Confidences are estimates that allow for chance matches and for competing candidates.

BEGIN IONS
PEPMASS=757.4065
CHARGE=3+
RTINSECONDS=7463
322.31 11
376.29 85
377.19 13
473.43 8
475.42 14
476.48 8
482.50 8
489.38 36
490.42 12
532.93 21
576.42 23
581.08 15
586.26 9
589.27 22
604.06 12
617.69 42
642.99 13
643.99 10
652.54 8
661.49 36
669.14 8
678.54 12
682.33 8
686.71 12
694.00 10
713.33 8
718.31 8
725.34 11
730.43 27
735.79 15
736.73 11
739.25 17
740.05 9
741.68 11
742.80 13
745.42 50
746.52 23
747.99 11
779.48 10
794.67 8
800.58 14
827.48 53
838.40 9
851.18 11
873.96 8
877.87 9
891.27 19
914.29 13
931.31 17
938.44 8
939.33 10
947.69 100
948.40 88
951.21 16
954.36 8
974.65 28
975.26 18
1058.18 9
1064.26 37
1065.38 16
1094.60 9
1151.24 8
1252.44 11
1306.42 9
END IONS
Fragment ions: y1 = 376.29, y2 = 489.38, b8++ = 576.42, b3 = 589.27, y9++ = 604.06, b9-H2O++ or y3 = 617.69, b10-H2O++ = 661.49, y11++ = 718.31, b13++ = 827.48, y14++ or b14++ = 891.27, y6 = 931.31, y15++ = 947.69, b15++ = 948.40, b7 = 1064.26, b7 13C = 1065.38, b9 = 1252.44
Match: [TMT6plex]-FLVSC[Carbamidomethyl]DISTSGQEQIK[TMT6plex], 99%
Modified residues: a TMT 6/10/11-plex tag on the N-terminus, carbamidomethylation on C5 and a TMT 6/10/11-plex tag on K16
Formula: C93[13C]8H166N22[15N]2O32S
Calculated mass: 2269.2030 Da
Precursor error: -2.3 ppm
Taxon: Homo sapiens
Neutral mass: 2269.198 Da
Residues the ladder does not order: L2-V3, S4-C5, D6-I7, G11-E13

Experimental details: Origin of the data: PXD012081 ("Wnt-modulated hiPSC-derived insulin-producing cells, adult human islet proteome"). The sample derives from Homo sapiens. Sample details: run type: fraction series; material: hiPSC-derived pancreatic endocrine cells and adult pancreatic islets (mixed in TMT pool); extract: basic pH reversed-phase peptide fraction. The proteins underwent trypsin digestion. Which instrument and fragmentation? Orbitrap Fusion and CID. Fragments were measured at unit resolution, so match them within 0.5 m/z.